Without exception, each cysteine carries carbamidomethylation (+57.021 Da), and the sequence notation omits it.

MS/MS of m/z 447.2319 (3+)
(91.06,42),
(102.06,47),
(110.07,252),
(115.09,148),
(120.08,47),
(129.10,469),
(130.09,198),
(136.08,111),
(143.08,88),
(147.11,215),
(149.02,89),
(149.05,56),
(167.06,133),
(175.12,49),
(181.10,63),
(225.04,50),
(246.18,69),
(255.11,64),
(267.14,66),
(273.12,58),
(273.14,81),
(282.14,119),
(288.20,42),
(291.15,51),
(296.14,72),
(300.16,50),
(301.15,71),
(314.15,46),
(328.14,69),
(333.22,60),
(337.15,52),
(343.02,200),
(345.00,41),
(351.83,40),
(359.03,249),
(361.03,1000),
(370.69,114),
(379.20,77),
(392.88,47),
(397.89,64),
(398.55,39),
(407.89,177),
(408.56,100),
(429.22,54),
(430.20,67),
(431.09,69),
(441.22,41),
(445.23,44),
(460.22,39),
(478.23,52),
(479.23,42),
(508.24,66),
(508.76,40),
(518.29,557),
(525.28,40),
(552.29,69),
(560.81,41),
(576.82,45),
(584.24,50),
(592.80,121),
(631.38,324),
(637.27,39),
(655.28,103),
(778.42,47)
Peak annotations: y(1)+ (147.11), y(10)++ (592.80), b(4)+ (518.29), b(5)+ (631.38), b(6)+ (778.42), y(1)-H2O+ (129.10), y(1)-NH3+ (130.09), y(10)-CH4SO++ (560.81), Imm-F (120.08)
Call: [Acetyl]-LSFKIM[Oxidation]NVN[Deamidated]SK
Confidence: 45%
Other candidates: [Acetyl]-LSFKIM[Oxidation]N[Deamidated]VNSK (confidence 45%)
Localization is not certain.
Observed mass: 1338.674 Da

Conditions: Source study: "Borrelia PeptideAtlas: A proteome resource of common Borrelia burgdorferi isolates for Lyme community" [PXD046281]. Sampled organism(s): Borreliella burgdorferi. The sample: run type: fraction series; strain: B31-5A4; extract: total proteome, high pH reversed-phase fractionation; fraction: fraction 14.